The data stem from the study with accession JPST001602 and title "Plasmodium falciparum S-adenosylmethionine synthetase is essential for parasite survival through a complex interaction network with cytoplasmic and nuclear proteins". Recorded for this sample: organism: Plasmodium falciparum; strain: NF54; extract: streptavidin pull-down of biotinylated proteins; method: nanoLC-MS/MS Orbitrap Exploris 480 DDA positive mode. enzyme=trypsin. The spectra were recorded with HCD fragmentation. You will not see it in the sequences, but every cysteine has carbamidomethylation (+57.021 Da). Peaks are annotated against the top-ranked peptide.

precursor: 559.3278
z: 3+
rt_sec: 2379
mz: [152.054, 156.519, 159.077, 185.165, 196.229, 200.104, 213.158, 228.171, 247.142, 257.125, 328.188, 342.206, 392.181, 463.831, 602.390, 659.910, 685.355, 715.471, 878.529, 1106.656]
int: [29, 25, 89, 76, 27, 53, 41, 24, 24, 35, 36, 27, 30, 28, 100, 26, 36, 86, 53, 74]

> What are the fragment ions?
b2 159.08; int(AQ) 200.10; int(VK) 228.17; int(GAQ) 257.13; int(LVD) 328.19; int(IDL) 342.21; int(DLY) 392.18; y5 602.39; y11^2+ 659.91; b7 685.36; y6 715.47; y7 878.53; y9 1106.66

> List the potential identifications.
TGAQLVDLYIDLVKK
Probability correct: 99%